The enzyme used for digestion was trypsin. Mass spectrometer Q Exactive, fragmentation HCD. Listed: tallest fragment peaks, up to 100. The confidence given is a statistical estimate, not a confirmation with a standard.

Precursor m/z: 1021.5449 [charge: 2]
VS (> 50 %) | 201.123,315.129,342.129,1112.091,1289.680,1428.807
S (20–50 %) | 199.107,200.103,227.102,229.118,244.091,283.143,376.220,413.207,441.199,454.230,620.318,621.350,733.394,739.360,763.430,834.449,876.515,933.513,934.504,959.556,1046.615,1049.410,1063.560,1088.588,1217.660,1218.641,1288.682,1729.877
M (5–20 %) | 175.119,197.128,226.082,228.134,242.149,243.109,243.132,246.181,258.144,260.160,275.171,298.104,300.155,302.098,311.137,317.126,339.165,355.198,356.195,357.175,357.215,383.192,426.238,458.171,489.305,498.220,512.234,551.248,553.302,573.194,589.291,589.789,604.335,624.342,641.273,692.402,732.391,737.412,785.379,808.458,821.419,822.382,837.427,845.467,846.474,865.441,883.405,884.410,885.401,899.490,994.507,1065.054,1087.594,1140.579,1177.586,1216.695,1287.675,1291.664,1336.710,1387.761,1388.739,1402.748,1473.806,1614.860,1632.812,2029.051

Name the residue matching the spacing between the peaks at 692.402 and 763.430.
gap=71.028; residue=alanine (A); residue mass=71.037

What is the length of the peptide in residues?
20 residues.

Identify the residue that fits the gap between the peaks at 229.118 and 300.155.
The residue mass of alanine (A) is 71.037, which matches the gap of 71.037.

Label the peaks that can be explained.
246.181 y2 | 621.350 y5 | 692.402 y6 | 763.430 y7 | 876.515 y8 | 1046.615 y10 | 1428.807 y14 | 1614.860 y16 | 229.118 b2 | 300.155 b3 | 357.215 y3-18 | 604.335 y5-17 | 201.123 a2

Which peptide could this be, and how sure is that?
{"DIAQDAPDGLAVLAAFVEVK": "99%"}

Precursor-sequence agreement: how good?
Compared with the calculated m/z (1021.5439), the error amounts to +1.0 ppm.

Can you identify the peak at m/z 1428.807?
That's y14 at m/z 1428.807, in other words the last 14 residues (PDGLAVLAAFVEVK), charge 1+.